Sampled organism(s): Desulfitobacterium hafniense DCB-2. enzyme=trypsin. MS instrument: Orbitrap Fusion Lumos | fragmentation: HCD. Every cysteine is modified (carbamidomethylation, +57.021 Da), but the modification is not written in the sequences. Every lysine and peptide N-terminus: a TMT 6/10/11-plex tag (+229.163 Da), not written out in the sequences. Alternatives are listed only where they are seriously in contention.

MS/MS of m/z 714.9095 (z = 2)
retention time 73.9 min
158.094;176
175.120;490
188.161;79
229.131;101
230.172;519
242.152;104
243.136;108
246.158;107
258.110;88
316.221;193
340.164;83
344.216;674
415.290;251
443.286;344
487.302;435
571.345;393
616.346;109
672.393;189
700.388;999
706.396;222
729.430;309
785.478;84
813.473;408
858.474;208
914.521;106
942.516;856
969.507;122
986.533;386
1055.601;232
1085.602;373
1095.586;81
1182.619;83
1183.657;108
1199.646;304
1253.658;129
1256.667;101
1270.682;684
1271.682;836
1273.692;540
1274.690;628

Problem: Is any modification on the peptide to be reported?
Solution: No, none to report.

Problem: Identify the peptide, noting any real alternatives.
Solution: NVQEIELQAR 99%

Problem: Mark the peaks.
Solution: 175.120 (y1), 246.158 (y2), 487.302 (y4), 616.346 (y5), 729.430 (y6), 858.474 (y7), 986.533 (y8), 1085.602 (y9), 344.216 (b1), 443.286 (b2), 571.345 (b3), 700.388 (b4), 813.473 (b5), 942.516 (b6), 1055.601 (b7), 1183.657 (b8), 158.094 (y1-NH3), 229.131 (y2-NH3), 969.507 (y8-NH3), 316.221 (a1), 415.290 (a2), 672.393 (a4), 785.478 (a5), 914.521 (a6), 706.396 (parent-NH3^2+), 242.152 (LQ internal), 243.136 (EI internal), 258.110 (QE internal), 230.172 (intact tag)

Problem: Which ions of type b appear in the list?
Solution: b1, b2, b3, b4, b5, b6, b7 and b8.

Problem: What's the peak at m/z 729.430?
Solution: The identity of the m/z 729.430 peak is y6: the last 6 residues (IELQAR), charge 1+.

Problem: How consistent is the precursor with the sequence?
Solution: Expected m/z 714.9040; deviation +7.6 ppm.